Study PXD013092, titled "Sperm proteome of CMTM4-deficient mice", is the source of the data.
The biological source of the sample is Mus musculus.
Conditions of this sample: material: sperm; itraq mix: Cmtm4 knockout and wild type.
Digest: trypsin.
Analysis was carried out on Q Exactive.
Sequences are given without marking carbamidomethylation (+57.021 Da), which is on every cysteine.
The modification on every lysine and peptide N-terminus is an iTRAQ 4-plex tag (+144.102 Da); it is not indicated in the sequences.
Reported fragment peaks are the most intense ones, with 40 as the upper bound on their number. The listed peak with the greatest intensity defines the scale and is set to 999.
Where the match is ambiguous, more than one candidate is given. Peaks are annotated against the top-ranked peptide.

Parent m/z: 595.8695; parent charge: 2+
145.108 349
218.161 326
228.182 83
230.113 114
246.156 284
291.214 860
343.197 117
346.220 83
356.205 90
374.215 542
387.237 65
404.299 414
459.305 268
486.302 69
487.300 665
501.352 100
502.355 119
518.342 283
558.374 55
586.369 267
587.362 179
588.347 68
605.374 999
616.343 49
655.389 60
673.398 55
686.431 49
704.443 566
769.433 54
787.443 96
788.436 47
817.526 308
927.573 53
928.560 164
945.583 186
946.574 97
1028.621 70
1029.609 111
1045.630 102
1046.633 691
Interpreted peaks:
y4	605.374
y1	291.214
b3	487.300
y5	704.443
b2	374.215
y2	404.299
whole tag	145.108
a1	218.161
y6	817.526
b1	246.156
y3	518.342
a3	459.305
b4	586.369
y7	945.583
precursor-NH3²⁺	587.362
y7-NH3	928.560
b6	787.443
b2-H2O	356.205
a2	346.220
y4-NH3	588.347
b5-H2O	655.389
a4	558.374
b5	673.398
b6-H2O	769.433
y7-H2O	927.573
y5-H2O	686.431
Suggested sequence: TQLVSNLK
Conf.: firm
Modifications: only the fixed ones
Formula: C47[13C]6H95N13[15N]2O15
Calculated mass: 1189.7274 Da
Mass error: -2.5 ppm
Explained intensity: 80%
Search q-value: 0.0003
Protein: Aspartate aminotransferase, mitochondrial (Got2, P05202)